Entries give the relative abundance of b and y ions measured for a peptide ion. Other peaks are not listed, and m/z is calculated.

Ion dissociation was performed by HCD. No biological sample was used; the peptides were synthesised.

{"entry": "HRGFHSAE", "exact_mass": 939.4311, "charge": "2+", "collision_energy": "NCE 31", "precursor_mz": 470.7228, "x": [148.060, 219.098, 294.167, 306.130, 318.162, 351.189, 361.678, 397.196, 402.193, 443.188, 498.257, 635.316, 647.278, 793.385, 803.379], "intensity": [31, 12, 9, 7, 71, 1, 100, 45, 1, 6, 20, 39, 4, 3, 5], "assignment": ["y1", "y2", "b2", "y3", "b5++", "b3", "b6++", "b7++", "y7++", "y4", "b4", "b5", "y6", "b7", "y7"]}

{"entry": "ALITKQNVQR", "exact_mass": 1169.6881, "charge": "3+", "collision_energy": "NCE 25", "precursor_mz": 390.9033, "x": [175.119, 185.128, 201.627, 298.213, 303.178, 322.677, 385.232, 386.725, 399.260, 402.246, 437.249, 493.791, 516.289, 550.333, 644.347, 769.457, 772.442, 873.490], "intensity": [8, 24, 1, 1, 8, 1, 1, 26, 1, 6, 71, 100, 15, 9, 28, 1, 12, 7], "assignment": ["y1", "b2", "y3++", "b3", "y2", "y5++", "b7++", "y6++", "b4", "y3", "y7++", "y8++", "y4", "y9++", "y5", "b7", "y6", "y7"]}

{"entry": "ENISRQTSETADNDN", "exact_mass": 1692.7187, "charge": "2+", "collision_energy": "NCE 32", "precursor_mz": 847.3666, "x": [133.061, 244.093, 248.088, 357.177, 362.131, 444.209, 477.158, 523.249, 548.195, 573.773, 600.310, 649.242, 728.369, 781.340, 829.416, 916.448, 1045.491, 1146.539, 1217.576, 1250.524, 1332.603, 1337.556, 1446.646, 1450.641, 1561.672], "intensity": [26, 60, 51, 9, 26, 3, 22, 3, 14, 8, 25, 14, 26, 12, 48, 39, 100, 56, 61, 5, 63, 19, 15, 3, 4], "assignment": ["y1", "b2", "y2", "b3", "y3", "b4", "y4", "b9++", "y5", "b10++", "b5", "y6", "b6", "b14++", "b7", "b8", "b9", "b10", "b11", "y11", "b12", "y12", "b13", "y13", "b14"]}

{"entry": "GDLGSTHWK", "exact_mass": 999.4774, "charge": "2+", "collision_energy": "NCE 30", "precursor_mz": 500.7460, "x": [147.113, 173.056, 286.140, 333.192, 343.161, 358.180, 414.722, 470.251, 472.235, 571.299, 658.331, 668.300, 715.352, 828.436, 854.379], "intensity": [38, 11, 9, 25, 3, 9, 46, 12, 11, 11, 24, 6, 100, 18, 8], "assignment": ["y1", "b2", "b3", "y2", "b4", "y6++", "y7++", "y3", "y8++", "y4", "y5", "b7", "y6", "y7", "b8"]}

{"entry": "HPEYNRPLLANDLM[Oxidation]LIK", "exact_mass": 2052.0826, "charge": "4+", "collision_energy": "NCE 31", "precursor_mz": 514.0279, "x": [147.113, 187.144, 235.119, 260.197, 260.662, 317.204, 364.162, 373.281, 397.880, 399.188, 431.739, 447.714, 474.237, 504.257, 520.316, 527.225, 560.799, 596.317, 633.400, 639.349, 653.339, 710.852, 748.427, 767.394, 797.369, 840.912, 862.470, 897.454, 933.507, 958.519, 1120.590], "intensity": [54, 2, 42, 28, 3, 9, 3, 28, 1, 9, 1, 5, 5, 85, 80, 1, 100, 64, 25, 2, 33, 88, 23, 19, 3, 12, 11, 3, 3, 3, 1], "assignment": ["y1", "y3++", "b2", "y2", "y4++", "y5++", "b3", "y3", "b10+++", "b6++", "y7++", "b7++", "b12+++", "b8++", "y4", "b4", "b9++", "b10++", "y5", "y16+++", "b11++", "b12++", "y6", "b13++", "b6", "b14++", "y7", "b15++", "y8", "y16++", "b9"]}

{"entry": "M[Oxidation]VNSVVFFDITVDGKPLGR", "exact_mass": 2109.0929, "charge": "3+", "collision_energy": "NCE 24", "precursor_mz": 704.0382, "x": [247.111, 314.200, 361.154, 421.248, 442.277, 448.186, 471.772, 528.314, 547.254, 585.828, 627.394, 646.323, 659.362, 732.896, 742.421, 782.430, 831.964, 841.489, 875.480, 932.502, 942.537, 982.036, 1170.648, 1317.716, 1464.785, 1563.853], "intensity": [26, 2, 10, 2, 9, 4, 2, 3, 5, 3, 6, 4, 12, 39, 6, 75, 19, 4, 31, 100, 4, 7, 2, 3, 2, 2], "assignment": ["b2", "y6++", "b3", "y8++", "y4", "b4", "y9++", "y10++", "b5", "y11++", "y6", "b6", "y12++", "y13++", "y7", "y14++", "y15++", "y8", "y16++", "y17++", "y9", "y18++", "y11", "y12", "y13", "y14"]}

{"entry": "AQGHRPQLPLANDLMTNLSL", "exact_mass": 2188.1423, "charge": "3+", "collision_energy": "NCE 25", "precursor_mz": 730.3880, "x": [110.071, 132.102, 219.134, 388.202, 444.744, 549.812, 585.331, 642.352, 699.865, 756.408, 821.928, 872.452, 888.480, 906.460, 929.473, 986.015, 1029.531], "intensity": [18, 19, 36, 9, 13, 9, 14, 11, 58, 100, 48, 49, 16, 13, 57, 36, 12], "assignment": ["immonium H", "y1", "y2", "b7++", "b8++", "b10++", "b11++", "b12++", "b13++", "b14++", "b15++", "b16++", "b8", "y8", "b17++", "b18++", "b19++"]}

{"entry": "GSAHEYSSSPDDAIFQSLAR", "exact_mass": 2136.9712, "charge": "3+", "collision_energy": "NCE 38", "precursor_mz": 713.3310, "x": [145.061, 175.119, 216.098, 246.156, 323.135, 353.157, 359.240, 361.203, 446.272, 482.199, 574.331, 645.263, 721.399, 732.295, 819.327, 834.483, 905.520, 906.359, 1020.547, 1135.574, 1232.627, 1233.465, 1304.503], "intensity": [1, 31, 2, 12, 2, 18, 9, 2, 35, 28, 35, 17, 100, 12, 5, 25, 10, 10, 8, 7, 4, 3, 7], "assignment": ["b2", "y1", "b3", "y2", "b6++", "b4", "y3", "y6++", "y4", "b5", "y5", "b6", "y6", "b7", "b8", "y7", "y8", "b9", "y9", "y10", "y11", "b12", "b13"]}

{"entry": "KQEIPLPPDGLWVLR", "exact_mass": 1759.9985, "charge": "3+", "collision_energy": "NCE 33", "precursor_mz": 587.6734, "x": [175.119, 257.161, 288.203, 298.674, 386.203, 387.271, 478.272, 499.287, 526.798, 573.351, 596.340, 686.435, 709.424, 743.456, 858.483, 955.536, 1052.589, 1075.578], "intensity": [8, 2, 2, 6, 3, 5, 18, 37, 100, 13, 17, 1, 59, 25, 17, 77, 17, 1], "assignment": ["y1", "b2", "y2", "b5++", "b3", "y3", "y8++", "b4", "y9++", "y4", "b5", "y5", "b6", "y6", "y7", "y8", "y9", "b10"]}

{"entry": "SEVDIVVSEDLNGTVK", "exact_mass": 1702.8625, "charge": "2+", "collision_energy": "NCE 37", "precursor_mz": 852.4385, "x": [147.113, 217.082, 246.181, 316.150, 347.229, 404.250, 431.177, 518.293, 544.261, 631.377, 643.330, 746.404, 875.447, 962.479, 1061.547, 1160.616, 1273.700, 1388.727], "intensity": [9, 100, 8, 21, 4, 18, 54, 18, 15, 14, 5, 9, 7, 27, 25, 16, 3, 3], "assignment": ["y1", "b2", "y2", "b3", "y3", "y4", "b4", "y5", "b5", "y6", "b6", "y7", "y8", "y9", "y10", "y11", "y12", "y13"]}

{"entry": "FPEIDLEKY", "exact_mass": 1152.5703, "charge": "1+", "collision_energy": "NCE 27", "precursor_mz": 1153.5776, "x": [245.128, 310.176, 374.171, 439.219, 487.255, 552.303, 602.282, 667.330, 715.366, 780.414, 844.409, 909.456, 972.504, 1006.509], "intensity": [7, 16, 23, 4, 16, 19, 54, 25, 49, 24, 100, 10, 94, 17], "assignment": ["b2", "y2", "b3", "y3", "b4", "y4", "b5", "y5", "b6", "y6", "b7", "y7", "b8", "y8"]}

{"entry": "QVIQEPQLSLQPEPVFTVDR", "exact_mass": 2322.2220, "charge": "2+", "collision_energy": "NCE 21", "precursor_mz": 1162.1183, "x": [175.119, 228.134, 290.146, 341.218, 389.214, 469.277, 490.262, 598.320, 637.330, 695.372, 736.399, 823.431, 833.452, 863.462, 927.983, 936.515, 962.494, 992.013, 1023.547, 1048.555, 1059.547, 1098.089, 1136.631, 1187.605, 1264.690, 1300.690, 1387.722, 1490.785, 1500.806, 1686.906, 1725.917, 1833.974, 1854.960, 1983.018], "intensity": [6, 5, 9, 7, 5, 11, 11, 49, 13, 1, 1, 5, 26, 22, 6, 16, 2, 15, 7, 15, 100, 1, 14, 30, 41, 11, 22, 7, 5, 3, 36, 2, 6, 2], "assignment": ["y1", "b2", "y2", "b3", "y3", "b4", "y4", "b5", "y5", "b6", "y6", "b7", "y7", "y15++", "y16++", "b8", "y8", "y17++", "b9", "y18++", "y9", "y19++", "b10", "y10", "b11", "y11", "y12", "b13", "y13", "b15", "y15", "b16", "y16", "y17"]}